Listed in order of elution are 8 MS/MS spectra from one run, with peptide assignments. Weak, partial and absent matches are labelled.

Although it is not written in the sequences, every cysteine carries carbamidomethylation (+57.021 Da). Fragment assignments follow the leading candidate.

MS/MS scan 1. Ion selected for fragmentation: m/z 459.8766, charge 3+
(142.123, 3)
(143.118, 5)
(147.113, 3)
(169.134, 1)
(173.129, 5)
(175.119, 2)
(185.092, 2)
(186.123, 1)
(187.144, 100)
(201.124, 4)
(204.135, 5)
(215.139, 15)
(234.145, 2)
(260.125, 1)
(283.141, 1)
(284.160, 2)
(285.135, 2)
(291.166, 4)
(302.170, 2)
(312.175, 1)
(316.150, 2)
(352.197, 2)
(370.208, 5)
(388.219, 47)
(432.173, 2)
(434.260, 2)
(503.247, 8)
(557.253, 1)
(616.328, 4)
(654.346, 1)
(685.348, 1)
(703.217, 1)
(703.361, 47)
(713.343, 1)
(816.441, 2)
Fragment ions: 147.11 y1, 234.15 y2, 285.14 b2, 432.17 b3, 434.26 y4, 654.35 y6
Top candidate: FHM(ox)YEGYSLSK, 0.90
Calculated monoisotopic mass: 1376.6071 Da | Precursor mass error: +0.6 ppm | Intensity explained: 4% | Protein match: Purine nucleoside phosphorylase (Pnp, P85973)

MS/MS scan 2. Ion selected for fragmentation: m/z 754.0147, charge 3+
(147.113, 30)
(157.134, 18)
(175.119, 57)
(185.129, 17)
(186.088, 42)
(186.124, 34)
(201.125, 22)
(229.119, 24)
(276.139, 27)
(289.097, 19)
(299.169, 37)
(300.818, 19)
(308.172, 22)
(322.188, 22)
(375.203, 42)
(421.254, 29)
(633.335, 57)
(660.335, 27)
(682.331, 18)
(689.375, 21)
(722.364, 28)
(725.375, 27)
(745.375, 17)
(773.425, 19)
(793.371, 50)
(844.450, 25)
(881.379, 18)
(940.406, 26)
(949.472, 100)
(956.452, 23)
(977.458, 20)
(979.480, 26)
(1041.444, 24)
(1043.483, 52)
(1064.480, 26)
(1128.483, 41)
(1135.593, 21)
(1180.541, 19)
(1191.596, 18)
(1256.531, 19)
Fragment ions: 157.13 IA-CO internal, 175.12 y1, 185.13 IA internal, 276.14 b2, 289.10 CQ internal, 308.17 y5-H2O²⁺, 322.19 y2, 375.20 b3, 421.25 y3, 633.34 y5, 660.34 b6, 773.43 b7, 793.37 y6, 844.45 b8, 940.41 y7, 1041.44 y8, 1064.48 y9-CH4SO, 1128.48 y9, 1256.53 y10
Top candidate: M(ox)KVPSTIACQSTM(ox)CPDVFR, 0.99
Calculated monoisotopic mass: 2259.0156 Da | Precursor mass error: +2.9 ppm | Intensity explained: 48% | Protein match: Alanine--glyoxylate aminotransferase 2, mitochondrial (Agxt2, Q64565)

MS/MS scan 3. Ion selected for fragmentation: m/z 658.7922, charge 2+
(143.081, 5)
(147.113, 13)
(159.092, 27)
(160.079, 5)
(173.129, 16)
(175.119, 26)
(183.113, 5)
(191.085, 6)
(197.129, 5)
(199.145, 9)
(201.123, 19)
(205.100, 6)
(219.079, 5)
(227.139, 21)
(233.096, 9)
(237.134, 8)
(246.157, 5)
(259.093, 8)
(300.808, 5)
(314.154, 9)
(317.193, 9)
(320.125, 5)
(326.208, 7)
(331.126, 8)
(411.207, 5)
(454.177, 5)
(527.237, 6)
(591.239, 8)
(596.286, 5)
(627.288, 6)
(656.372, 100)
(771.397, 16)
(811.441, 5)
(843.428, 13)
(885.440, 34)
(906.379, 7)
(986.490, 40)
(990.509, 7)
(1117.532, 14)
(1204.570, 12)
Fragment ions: 147.11 y1, 159.09 W immonium, 197.13 a2, 411.21 b3, 454.18 y3, 527.24 y4-CH4SO, 591.24 y4, 627.29 b5, 906.38 y7
Top candidate: (pyro)-QLWDTVHCM(ox)K, 0.90
Calculated monoisotopic mass: 1315.5689 Da | Precursor mass error: +0.7 ppm | Intensity explained: 16% | Protein match: Glycogen [starch] synthase, liver (Gys2, P17625)
Looks chimeric with: LSMTNDPLEAAR [z=2] - 175.12 y1, 201.12 b2, 246.16 y2, 317.19 y3, 656.37 y6, 771.40 y7, 885.44 y8, 986.49 y9, 1117.53 y10, 1204.57 y11

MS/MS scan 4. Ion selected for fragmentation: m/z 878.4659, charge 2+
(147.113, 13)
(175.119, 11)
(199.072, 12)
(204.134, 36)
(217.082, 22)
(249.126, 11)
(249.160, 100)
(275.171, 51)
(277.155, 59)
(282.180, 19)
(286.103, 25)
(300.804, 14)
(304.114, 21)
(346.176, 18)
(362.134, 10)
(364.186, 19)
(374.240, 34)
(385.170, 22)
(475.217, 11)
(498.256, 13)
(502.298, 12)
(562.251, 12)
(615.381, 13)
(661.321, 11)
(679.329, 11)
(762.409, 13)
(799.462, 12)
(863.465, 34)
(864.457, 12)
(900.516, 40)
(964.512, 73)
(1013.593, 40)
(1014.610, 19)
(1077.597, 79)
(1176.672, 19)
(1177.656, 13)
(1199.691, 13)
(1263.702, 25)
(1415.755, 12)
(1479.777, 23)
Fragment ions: 147.11 y1, 199.07 SE-H2O internal, 204.13 y2, 217.08 SE internal, 249.16 a2, 275.17 y3, 277.16 b2, 286.10 SES-H2O internal, 304.11 SES internal, 346.18 b3-H2O, 364.19 b3, 374.24 y4, 475.22 b4-H2O, 502.30 y5, 562.25 b5-H2O, 615.38 y6, 661.32 b6-H2O, 679.33 b6, 799.46 y8-CH4SO, 863.47 y8, 900.52 y9-CH4SO, 964.51 y9, 1013.59 y10-CH4SO, 1077.60 y10, 1176.67 y11, 1199.69 y12-CH4SO, 1263.70 y12, 1479.78 y14
Top candidate: LYSESVLTTM(ox)LQVAGK, 0.99
Calculated monoisotopic mass: 1754.9124 Da | Precursor mass error: +2.7 ppm | Intensity explained: 83% | Protein match: Glucokinase regulatory protein (Gckr, Q07071)

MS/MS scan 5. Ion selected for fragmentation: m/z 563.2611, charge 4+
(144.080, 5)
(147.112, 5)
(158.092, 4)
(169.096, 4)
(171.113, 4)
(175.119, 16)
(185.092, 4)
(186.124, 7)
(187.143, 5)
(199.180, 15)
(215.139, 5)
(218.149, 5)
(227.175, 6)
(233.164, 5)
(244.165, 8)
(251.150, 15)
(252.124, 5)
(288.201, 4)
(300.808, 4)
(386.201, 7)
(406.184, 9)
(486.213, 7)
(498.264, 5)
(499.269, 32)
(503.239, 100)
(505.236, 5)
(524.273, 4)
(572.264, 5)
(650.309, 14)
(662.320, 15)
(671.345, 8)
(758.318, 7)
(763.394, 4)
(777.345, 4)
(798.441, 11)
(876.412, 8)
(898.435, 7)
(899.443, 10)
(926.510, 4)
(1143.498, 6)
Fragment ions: 158.09 y1-NH3, 169.10 b2-NH3, 175.12 y1, 185.09 b4-NH3²⁺, 186.12 b2, 252.12 y4²⁺, 386.20 b4, 406.18 y3, 486.21 y4-NH3, 503.24 y4, 572.26 b10²⁺, 650.31 y5, 763.39 y6
Top candidate: GKEAPFNHFDPSCLFPACR, 0.90
Calculated monoisotopic mass: 2249.0146 Da | Precursor mass error: +0.3 ppm | Intensity explained: 47% | Protein match: Carbonic anhydrase 3 (Ca3, P14141)

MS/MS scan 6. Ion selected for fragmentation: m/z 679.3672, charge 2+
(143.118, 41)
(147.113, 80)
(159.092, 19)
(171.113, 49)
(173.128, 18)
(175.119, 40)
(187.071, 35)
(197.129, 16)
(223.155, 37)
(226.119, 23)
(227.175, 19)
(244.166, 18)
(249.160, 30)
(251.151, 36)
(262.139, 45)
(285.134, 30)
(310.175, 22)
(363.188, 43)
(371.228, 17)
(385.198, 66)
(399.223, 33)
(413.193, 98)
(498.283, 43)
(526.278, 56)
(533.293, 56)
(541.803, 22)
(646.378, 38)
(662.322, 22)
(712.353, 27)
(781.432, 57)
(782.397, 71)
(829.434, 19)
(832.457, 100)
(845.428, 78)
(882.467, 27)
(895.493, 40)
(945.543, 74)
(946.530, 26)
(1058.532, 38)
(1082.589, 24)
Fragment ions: 143.12 IG-CO internal, 147.11 y1, 159.09 W immonium, 171.11 IG internal, 223.16 HI-CO internal, 251.15 HI internal, 262.14 y2, 285.13 FH internal, 363.19 y3, 385.20 a4, 413.19 b4, 498.28 b9²⁺, 526.28 b5, 533.29 y5, 541.80 y9²⁺, 646.38 y6, 712.35 b6, 832.46 y7, 882.47 b8, 945.54 y8, 1082.59 y9
Top candidate: GAFHIWIGLTDK, 0.99
Calculated monoisotopic mass: 1356.7190 Da | Precursor mass error: +0.6 ppm | Intensity explained: 62% | Protein match: Asialoglycoprotein receptor 2 (Asgr2, P08290)

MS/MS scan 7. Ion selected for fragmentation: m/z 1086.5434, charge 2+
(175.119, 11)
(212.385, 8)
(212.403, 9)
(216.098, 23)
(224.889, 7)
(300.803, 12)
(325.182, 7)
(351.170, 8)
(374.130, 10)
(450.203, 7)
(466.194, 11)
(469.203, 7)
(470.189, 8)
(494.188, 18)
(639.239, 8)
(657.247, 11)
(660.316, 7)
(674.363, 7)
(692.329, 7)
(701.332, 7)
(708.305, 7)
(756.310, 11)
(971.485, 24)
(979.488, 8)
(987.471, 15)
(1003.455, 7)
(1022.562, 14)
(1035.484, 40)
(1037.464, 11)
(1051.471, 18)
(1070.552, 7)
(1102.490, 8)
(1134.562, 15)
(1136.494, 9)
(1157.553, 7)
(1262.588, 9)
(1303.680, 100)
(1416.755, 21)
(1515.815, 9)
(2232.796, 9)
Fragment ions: 216.10 b2, 351.17 a3, 466.19 a4, 494.19 b4, 639.24 b5-H2O, 657.25 b5, 674.36 y6, 756.31 b6, 979.49 y9, 1262.59 b11-H2O, 1303.68 y12, 1416.76 y13, 1515.82 y14
Top candidate: SQYDYVLPQVSFAAVGYHK, 0.90
Calculated monoisotopic mass: 2171.0688 Da | Precursor mass error: +1.6 ppm | Intensity explained: 45% | Protein match: Nodal modulator 1 (Nomo1, D3ZSA9)

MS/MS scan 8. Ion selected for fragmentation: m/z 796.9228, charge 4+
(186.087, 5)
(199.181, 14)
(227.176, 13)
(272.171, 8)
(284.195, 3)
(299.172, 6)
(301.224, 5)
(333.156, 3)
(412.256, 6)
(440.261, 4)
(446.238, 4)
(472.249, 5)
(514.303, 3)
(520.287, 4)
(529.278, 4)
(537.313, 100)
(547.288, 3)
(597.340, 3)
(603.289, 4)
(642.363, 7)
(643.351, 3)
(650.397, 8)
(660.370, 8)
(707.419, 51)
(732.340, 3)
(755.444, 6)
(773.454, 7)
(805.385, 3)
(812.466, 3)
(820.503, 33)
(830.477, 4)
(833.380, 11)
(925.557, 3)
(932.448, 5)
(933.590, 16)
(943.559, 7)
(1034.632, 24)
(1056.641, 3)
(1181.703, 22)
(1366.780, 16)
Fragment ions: 446.24 y4, 514.30 b9-H2O²⁺, 805.39 y7, 1366.78 b12
Top candidate: KFDLDLLVTHALPFDKINDAIDLMNQGK, 0.60; alternatively anything else, 0.40
Looks chimeric with: LLGQFTLIGIPPAPR [z=2] - 227.18 b2, 272.17 y2, 284.20 b3, 412.26 b4, 440.26 y4, 537.31 y5, 650.40 y6, 660.37 b6, 707.42 y7, 773.45 b7, 820.50 y8, 933.59 y9, 943.56 b9, 1034.63 y10, 1056.64 b10, 1181.70 y11

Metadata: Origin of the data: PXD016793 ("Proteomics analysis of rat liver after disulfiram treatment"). Derived from Rattus norvegicus. Sample conditions: strain: Sprague-Dawley; material: liver; treatment: disulfiram; dose: 100 mg/kg body weight; medium: standard diet; time: 12 weeks. The sample was digested using trypsin. Which instrument and fragmentation? Q Exactive and HCD.